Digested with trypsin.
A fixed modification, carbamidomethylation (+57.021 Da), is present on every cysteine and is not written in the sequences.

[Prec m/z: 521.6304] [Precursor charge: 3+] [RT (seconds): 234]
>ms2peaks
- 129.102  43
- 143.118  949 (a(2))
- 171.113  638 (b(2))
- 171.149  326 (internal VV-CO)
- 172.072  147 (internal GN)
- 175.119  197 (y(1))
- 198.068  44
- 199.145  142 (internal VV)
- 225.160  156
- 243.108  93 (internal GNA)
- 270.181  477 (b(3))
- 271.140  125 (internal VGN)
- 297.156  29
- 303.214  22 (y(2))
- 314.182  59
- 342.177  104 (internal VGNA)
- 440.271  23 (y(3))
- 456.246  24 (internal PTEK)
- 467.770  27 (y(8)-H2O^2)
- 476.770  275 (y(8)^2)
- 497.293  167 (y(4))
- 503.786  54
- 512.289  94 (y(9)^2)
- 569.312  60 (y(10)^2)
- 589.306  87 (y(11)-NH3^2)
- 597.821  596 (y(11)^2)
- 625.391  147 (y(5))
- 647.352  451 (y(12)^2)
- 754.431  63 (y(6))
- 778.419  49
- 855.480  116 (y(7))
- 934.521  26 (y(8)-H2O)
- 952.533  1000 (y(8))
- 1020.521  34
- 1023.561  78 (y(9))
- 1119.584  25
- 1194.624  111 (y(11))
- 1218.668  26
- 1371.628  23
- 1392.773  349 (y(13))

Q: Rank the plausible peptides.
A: GIVVGNAPTEKGHKR, very high, 99%

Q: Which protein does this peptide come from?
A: C-1-tetrahydrofolate synthase, cytoplasmic (SMACR_06300, A0A8S9A023), residues 746 to 760.

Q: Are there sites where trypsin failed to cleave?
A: Yes, 2; the enzyme did not cut after K11 and K14.